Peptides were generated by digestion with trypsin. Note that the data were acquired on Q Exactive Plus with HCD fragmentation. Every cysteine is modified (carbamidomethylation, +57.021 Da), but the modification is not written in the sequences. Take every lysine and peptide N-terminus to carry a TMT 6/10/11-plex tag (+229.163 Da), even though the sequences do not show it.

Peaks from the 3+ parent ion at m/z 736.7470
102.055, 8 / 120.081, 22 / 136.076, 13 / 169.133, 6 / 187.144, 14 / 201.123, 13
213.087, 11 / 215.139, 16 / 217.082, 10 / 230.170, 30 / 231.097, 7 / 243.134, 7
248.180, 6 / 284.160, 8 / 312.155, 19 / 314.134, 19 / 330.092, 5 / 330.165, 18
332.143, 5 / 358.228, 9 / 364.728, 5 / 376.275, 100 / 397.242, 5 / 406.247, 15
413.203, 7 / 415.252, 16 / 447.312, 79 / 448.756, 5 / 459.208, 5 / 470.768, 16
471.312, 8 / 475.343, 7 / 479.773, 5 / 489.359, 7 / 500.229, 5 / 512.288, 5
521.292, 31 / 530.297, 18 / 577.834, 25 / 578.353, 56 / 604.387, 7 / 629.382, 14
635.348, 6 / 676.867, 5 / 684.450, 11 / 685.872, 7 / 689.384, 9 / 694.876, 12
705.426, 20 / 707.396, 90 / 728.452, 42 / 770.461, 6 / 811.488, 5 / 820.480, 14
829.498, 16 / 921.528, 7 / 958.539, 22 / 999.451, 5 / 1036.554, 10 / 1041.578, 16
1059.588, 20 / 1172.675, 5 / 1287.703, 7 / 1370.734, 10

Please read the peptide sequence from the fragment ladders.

The precursor's neutral mass is 2207.219 Da, given m/z 736.7470 and charge 3+.

y ions, from the C-terminus, starting at water plus a proton (19.018):
y1 376.275: +357.257 = K(+229.16)
y2 447.312: +71.037 = A
y3 578.353: +131.041 = M
y4 707.396: +129.043 = E
y5 820.480: +113.084 = L/I
y6 921.528: +101.048 = T
y7 1036.554: +115.026 = D
Mass difference, last y ion to MH+: 1171.67 = unidentified residues

b series, N-terminal end first, starting from the mass of a proton (1.007):
b1 358.228: +357.221 = Q with the terminal +229.16
b2 471.312: +113.084 = L/I
b4 629.382: +158.070 = a gap (could be A + S, or G + T, in either order)
b5 728.452: +99.070 = V
b6 829.498: +101.046 = T
b7 958.539: +129.041 = E
b8 1059.588: +101.049 = T
b9 1172.675: +113.087 = L/I
b10 1287.703: +115.028 = D

That gives QL<158.070>VTETLDTLEMAK; these steps do not settle the rest. L = Leu or Ile.

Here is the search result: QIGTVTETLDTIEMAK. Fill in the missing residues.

158.070 Da is GT, whose residues add up to 158.069.
Whole peptide: calculated 2207.212 Da, measured 2207.219.

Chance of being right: 99%
Peak annotations:
376.275  y1
707.396  y4
447.312  y2
578.353  y3
728.452  b5
230.170  intact tag
958.539  b7
1059.588  b8
314.134  internal-TET-H2O
312.155  internal-VTE-H2O
330.165  internal-VTE
1041.578  b8-H2O
215.139  internal-TL
829.498  b6
629.382  b4
187.144  internal-TL-CO
820.480  y5
201.123  internal-TV
213.087  internal-TE-H2O
217.082  internal-DT
1370.734  b11-H2O
1036.554  y7
358.228  b1
689.384  y4-H2O
471.312  b2
102.055  immonium E
231.097  internal-TE
243.134  internal-IE
921.528  y6
1287.703  b10
1172.675  b9
459.208  internal-ETLD
332.143  internal-TET
811.488  b6-H2O